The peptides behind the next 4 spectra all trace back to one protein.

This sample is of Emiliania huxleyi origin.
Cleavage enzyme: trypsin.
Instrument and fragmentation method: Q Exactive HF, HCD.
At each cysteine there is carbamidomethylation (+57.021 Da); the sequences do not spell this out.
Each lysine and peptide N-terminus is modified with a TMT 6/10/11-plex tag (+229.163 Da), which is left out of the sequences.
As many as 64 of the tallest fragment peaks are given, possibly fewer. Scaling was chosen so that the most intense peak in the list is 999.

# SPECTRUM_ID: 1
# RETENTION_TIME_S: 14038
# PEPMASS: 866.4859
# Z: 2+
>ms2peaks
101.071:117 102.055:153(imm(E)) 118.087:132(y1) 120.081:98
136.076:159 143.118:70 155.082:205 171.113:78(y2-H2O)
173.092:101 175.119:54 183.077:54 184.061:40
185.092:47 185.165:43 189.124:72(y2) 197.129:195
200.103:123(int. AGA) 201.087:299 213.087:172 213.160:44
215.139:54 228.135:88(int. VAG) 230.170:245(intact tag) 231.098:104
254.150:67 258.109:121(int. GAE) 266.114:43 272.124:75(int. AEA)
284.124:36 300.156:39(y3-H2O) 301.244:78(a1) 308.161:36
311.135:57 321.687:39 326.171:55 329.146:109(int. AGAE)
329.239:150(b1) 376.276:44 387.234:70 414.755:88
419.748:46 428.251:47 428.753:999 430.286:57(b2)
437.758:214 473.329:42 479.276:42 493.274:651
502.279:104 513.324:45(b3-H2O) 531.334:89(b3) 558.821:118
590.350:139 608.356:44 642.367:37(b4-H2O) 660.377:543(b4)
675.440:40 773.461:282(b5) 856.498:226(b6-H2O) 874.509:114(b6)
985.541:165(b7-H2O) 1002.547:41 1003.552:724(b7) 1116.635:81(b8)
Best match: VTTELTEIVAGAEAV
Reliability: 99%

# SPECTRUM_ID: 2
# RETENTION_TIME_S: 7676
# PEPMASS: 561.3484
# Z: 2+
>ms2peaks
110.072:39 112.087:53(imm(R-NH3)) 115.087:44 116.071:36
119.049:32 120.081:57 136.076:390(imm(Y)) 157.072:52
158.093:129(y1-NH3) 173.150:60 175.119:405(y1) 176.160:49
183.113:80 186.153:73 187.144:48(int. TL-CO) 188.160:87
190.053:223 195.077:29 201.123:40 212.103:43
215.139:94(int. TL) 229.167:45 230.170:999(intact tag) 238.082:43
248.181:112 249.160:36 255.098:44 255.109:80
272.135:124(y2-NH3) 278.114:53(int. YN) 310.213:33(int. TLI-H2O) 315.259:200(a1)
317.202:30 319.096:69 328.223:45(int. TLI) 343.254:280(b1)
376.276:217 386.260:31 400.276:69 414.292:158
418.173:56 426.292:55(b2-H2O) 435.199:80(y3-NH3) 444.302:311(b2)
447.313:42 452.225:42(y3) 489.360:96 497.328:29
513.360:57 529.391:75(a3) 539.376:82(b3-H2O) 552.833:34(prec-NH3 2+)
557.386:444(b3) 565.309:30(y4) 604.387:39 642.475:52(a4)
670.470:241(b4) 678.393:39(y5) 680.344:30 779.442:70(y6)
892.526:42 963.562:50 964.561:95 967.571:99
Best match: LTLIYNR
Reliability: 99%

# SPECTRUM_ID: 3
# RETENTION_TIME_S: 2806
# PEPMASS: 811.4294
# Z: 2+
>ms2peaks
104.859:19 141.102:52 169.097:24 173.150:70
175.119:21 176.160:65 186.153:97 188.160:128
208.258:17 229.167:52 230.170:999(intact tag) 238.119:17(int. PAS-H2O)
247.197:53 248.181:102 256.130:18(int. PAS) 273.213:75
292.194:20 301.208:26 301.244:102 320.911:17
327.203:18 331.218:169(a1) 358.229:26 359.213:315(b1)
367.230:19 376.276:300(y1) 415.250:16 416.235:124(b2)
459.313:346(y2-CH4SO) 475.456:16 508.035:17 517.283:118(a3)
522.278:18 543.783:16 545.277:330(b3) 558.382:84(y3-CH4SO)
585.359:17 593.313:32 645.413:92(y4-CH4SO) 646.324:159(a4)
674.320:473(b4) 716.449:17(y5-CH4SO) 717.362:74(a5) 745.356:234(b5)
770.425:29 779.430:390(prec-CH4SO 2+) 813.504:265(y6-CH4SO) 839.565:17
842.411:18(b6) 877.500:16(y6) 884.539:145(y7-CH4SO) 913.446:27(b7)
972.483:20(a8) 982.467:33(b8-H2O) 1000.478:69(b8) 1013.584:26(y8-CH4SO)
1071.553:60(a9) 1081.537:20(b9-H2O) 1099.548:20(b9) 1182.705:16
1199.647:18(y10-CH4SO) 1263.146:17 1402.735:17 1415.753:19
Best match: EGEEAPASVM[Oxidation]K
Reliability: 99%

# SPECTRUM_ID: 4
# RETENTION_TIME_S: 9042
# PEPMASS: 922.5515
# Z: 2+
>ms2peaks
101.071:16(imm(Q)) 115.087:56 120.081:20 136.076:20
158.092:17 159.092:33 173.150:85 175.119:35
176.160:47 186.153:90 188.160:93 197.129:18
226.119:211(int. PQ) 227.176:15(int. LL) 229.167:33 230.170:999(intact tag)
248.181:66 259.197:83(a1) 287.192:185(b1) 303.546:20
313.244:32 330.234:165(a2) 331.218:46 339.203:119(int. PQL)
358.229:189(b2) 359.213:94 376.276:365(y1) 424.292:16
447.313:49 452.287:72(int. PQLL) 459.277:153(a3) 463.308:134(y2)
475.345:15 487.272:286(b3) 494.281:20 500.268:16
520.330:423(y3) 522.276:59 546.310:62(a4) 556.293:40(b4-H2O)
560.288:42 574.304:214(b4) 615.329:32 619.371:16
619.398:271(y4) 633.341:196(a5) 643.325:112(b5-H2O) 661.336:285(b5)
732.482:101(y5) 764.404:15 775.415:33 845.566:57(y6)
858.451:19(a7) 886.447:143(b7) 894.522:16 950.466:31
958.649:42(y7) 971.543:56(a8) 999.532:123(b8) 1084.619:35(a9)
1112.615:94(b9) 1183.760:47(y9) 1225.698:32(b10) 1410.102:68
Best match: GAESSPQLLIVGSK
Reliability: 99%

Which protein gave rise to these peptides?
F-ATPase gamma subunit (EMIHUDRAFT_352634, R1EZT6).

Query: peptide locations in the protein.
EGEEAPASVMK (61-71), GAESSPQLLIVGSK (103-116), LTLIYNR (251-257), VTTELTEIVAGAEAV (263-277).

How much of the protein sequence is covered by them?
Covered residues: 47/277 (17%).